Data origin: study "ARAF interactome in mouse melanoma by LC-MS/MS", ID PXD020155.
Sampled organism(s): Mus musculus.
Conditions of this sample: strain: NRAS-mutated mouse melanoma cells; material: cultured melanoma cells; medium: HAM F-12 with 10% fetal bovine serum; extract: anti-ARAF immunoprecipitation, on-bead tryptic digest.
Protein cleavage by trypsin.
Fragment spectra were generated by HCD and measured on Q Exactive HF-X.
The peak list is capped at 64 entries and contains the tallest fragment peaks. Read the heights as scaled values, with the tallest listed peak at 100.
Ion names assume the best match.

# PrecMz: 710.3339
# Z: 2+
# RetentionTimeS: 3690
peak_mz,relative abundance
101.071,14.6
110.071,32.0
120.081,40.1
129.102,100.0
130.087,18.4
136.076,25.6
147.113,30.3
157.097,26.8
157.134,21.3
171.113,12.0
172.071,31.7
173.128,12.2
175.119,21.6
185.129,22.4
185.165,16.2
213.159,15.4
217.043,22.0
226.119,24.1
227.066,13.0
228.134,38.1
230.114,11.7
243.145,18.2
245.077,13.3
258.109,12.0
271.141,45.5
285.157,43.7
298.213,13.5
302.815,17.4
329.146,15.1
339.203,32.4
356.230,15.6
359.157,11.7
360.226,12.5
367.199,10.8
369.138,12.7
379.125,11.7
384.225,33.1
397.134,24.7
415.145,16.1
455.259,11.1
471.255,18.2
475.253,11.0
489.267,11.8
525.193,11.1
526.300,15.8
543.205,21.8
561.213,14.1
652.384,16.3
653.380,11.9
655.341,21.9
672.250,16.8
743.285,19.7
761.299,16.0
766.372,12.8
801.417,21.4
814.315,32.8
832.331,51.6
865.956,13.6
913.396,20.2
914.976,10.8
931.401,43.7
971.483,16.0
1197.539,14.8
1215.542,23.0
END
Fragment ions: 489.267 [y5] | 245.077 [b2] | 561.213 [b5] | 761.299 [b7] | 832.331 [b8] | 931.401 [b9] | 1215.542 [b12] | 359.157 [y4-NH3] | 471.255 [y5-H2O] | 227.066 [b2-H2O] | 415.145 [b4-H2O] | 543.205 [b5-H2O] | 672.250 [b6-H2O] | 743.285 [b7-H2O] | 814.315 [b8-H2O] | 913.396 [b9-H2O] | 1197.539 [b12-H2O] | 271.141 [internal NGV] | 285.157 [internal LNG] | 329.146 [internal QEA] | 384.225 [internal VLNG] | 101.071 [immonium Q]
Best hit: EDSTQEAAVLNGVS (confidence 90%)
PTMs: none
Chemical formula: C57H94N16O26
Calculated mass: 1418.6525 Da
Precursor error: +0.5 ppm
Matched intensity: 37%
Protein: RNA-binding protein FXR1 (Fxr1, Q61584)
Protein positions: 664-677
Observed mass: 1418.653 Da